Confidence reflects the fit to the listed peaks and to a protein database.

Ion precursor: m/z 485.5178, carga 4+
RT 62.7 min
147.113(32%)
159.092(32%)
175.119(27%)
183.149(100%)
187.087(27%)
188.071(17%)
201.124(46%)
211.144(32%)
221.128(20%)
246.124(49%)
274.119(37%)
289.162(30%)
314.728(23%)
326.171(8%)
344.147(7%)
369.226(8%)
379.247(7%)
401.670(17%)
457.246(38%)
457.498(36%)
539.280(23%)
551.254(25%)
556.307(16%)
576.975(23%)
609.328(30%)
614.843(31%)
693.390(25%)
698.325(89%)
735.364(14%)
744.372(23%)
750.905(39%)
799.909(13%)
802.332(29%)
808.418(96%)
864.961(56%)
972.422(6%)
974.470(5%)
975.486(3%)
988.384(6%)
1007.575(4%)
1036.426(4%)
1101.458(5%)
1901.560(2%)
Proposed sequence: LPLDDLDREDEVRLLK
Match probability: 99%
Modified residues: none
Precursor mass error: -0.1 ppm
Matched intensity: 51%
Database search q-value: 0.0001
Organism: Mus musculus
Residues the ladder does not order: L6-D10, V12-L15
Assigned peaks: 147.113 y1; 183.149 a2; 211.144 b2; 314.728 y5++; 326.171 internal PLD; 344.147 internal LDD; 379.247 y6++; 457.246 y15++++; 457.498 y15++++ 13C; 539.280 y13+++; 576.975 y14+++; 609.328 y15+++; 693.390 y11++; 750.905 y12++; 799.909 y13-NH3++; 808.418 y13++; 864.961 y14++

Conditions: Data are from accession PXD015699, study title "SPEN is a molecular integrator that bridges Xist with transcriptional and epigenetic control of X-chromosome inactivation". This sample is of Mus musculus origin. Conditions of this sample: material: nuclear extract; extract: GFP-trap immunoprecipitate. Cleavage enzyme: trypsin. The instrument in this experiment was Q Exactive HF-X; ions were fragmented by HCD.